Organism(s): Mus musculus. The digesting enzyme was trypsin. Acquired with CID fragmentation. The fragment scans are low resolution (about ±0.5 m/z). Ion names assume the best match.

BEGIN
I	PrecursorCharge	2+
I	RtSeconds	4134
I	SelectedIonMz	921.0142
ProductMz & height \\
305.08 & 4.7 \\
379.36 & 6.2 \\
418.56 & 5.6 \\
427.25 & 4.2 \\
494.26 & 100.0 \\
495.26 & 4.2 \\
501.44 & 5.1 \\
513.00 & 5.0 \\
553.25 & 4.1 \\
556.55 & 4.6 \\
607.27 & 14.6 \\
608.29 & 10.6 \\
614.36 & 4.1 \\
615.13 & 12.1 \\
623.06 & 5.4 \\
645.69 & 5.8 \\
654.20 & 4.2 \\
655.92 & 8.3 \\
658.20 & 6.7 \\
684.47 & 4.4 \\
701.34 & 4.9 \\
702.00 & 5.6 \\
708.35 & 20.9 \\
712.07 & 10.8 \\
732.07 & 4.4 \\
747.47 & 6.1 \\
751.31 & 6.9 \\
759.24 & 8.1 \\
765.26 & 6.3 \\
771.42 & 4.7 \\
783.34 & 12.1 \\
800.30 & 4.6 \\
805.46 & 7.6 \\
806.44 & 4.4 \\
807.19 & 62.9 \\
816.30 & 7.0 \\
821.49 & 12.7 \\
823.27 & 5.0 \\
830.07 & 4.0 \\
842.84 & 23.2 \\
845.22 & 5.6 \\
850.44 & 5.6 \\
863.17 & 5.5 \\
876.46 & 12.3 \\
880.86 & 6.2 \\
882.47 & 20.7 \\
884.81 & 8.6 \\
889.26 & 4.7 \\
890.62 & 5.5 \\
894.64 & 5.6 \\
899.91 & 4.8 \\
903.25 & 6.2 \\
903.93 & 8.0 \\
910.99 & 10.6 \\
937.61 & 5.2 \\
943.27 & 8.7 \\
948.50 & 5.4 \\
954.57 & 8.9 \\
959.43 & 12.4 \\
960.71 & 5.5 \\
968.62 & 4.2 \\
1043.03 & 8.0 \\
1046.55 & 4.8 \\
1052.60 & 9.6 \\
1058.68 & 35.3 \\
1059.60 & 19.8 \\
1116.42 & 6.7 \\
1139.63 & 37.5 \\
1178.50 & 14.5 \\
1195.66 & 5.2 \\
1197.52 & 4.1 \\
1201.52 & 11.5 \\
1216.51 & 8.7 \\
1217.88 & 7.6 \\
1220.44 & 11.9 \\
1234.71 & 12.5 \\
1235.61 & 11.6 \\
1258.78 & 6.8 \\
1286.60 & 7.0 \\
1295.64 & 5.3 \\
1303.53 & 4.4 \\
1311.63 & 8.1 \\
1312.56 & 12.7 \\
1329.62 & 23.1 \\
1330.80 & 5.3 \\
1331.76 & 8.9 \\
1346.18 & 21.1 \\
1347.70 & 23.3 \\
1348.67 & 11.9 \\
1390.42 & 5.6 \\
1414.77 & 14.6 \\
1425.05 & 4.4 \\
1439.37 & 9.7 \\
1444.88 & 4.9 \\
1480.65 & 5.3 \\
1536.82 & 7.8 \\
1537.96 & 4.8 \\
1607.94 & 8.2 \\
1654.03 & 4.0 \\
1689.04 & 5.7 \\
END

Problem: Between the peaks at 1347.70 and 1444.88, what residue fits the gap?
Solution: The separation is 97.18, consistent with proline (P) at residue mass 97.05.

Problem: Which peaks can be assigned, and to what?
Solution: 494.26 (y4), 607.27 (y5 +L), 708.35 (y6 +T), 821.49 (y7 +L), 1052.60 (y10 +SGS), 1139.63 (y11 +S), 1286.60 (y12 +F), 1414.77 (y13 +Q), 427.25 (b4), 876.46 (b8), 1234.71 (b12), 1347.70 (b13 +L), 1444.88 (b14 +P), 890.62 (y8-H2O), 948.50 (y9-NH3), 684.47 (b6-H2O), 771.42 (b7-H2O), 1216.51 (b12-H2O), 1329.62 (b13-H2O), 495.26 (y4 13C), 1235.61 (b12 13C), 1348.67 (b13 13C)

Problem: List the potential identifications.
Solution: ELLAQFSSGSLTLPMLK[Label:13C(6)]
Confidence: secure

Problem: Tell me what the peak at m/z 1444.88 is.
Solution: Peak at m/z 1444.88, assigned b14: the first 14 residues (ELLAQFSSGSLTLP), charge 1+.

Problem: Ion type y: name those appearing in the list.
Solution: y4, y5, y6, y7, y10, y11, y12 and y13.

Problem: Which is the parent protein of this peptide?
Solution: Epiplakin (Eppk1, Q8R0W0), residues 2552 to 2568.

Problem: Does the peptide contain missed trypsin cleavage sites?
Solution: There are none.